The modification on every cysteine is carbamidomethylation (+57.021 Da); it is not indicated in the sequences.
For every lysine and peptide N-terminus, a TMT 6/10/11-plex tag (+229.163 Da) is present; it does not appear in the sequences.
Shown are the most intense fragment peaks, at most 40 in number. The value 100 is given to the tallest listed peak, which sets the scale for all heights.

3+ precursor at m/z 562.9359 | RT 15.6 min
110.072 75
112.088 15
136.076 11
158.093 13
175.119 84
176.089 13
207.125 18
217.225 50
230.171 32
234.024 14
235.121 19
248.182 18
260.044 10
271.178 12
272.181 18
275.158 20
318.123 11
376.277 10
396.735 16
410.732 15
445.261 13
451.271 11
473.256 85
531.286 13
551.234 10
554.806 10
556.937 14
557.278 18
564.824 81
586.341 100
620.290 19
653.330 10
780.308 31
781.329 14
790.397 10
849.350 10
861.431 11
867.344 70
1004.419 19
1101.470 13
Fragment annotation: y1 +R = 175.119, y5 = 620.290, y6 +C = 780.308, y7 +S = 867.344, y8 +H = 1004.419, y9 +P = 1101.470, y9²⁺ = 551.234, b2 +NE = 473.256, b3 +I = 586.341, b5²⁺ +PH = 410.732, y1-NH3 = 158.093, y2-NH3 = 318.123, y7-H2O = 849.350, a2 = 445.261, prec-H2O³⁺ = 556.937, PH-CO internal = 207.125, PH internal = 235.121, imm. H = 110.072, imm. R-NH3 = 112.088, cleaved tag = 230.171
Best hit: NEIPHSCGEVCR
ID confidence: 99%
Close rivals: none close
Theoretical neutral mass: 1685.7817 Da
Mass error: +2.5 ppm
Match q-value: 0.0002
Protein: Nuclear transcription factor, X-box binding 1 (Nfx1, A0ABK0M1C8)
Location: 428-439
Protein's organism: Rattus norvegicus
Neutral mass: 1685.786 Da
Order taken from the database: N1-E2, G8-C11

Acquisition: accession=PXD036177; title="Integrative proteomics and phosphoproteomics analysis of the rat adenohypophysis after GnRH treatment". Organism of origin: Rattus norvegicus. Sample conditions: material: adenohypophysis; multiplexed conditions: negative control and GnRH (gonadorelin) treated. Digested with trypsin. MS instrument: Q Exactive HF | fragmentation: HCD.